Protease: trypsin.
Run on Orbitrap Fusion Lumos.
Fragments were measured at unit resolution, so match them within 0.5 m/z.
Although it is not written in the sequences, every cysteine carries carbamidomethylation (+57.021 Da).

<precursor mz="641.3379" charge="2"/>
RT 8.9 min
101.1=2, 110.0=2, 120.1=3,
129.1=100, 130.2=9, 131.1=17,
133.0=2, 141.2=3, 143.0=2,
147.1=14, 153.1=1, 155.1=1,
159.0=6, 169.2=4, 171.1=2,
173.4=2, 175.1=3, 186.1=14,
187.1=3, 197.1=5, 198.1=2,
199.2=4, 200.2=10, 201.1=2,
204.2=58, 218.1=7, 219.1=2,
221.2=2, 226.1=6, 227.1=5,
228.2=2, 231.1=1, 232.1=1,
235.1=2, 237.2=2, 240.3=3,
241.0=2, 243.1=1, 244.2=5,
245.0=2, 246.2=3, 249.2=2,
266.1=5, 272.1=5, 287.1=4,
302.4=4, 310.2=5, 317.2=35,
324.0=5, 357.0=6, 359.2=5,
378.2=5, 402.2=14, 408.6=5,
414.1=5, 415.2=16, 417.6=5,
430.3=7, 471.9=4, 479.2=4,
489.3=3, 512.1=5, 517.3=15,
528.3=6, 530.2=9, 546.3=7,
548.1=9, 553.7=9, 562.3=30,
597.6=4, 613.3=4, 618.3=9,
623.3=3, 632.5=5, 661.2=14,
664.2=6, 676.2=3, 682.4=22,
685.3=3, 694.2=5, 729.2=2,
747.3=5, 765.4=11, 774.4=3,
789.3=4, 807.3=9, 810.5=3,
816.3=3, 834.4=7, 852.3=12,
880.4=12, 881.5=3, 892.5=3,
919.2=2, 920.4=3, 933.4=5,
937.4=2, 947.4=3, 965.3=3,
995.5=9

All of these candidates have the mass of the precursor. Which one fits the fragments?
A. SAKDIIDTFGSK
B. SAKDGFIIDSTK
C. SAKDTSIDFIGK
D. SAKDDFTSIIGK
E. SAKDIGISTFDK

Final answer: D, SAKDDFTSIIGK. For the b and y ions, the match counts are 8 for A, 11 for B, 11 for C, 18 for D and 9 for E.

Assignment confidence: confident
Annotated peaks:
* 129.1 = y1-H2O
* 204.2 = y2
* 317.2 = y3
* 562.3 = y10^2
* 131.1 = a2
* 517.3 = y5 or b5
* 186.1 = y2-H2O
* 147.1 = y1
* 402.2 = b4
* 852.3 = b8
* 880.4 = y8
* 765.4 = y7
* 995.5 = y9
* 618.3 = y6
* 430.3 = y4
* 834.4 = b8-H2O
* 159.0 = b2
* 664.2 = b6
* 747.3 = b7-H2O
* 287.1 = b3
* 947.4 = b9-H2O
* 120.1 = imm(F)
* 881.5 = y8 13C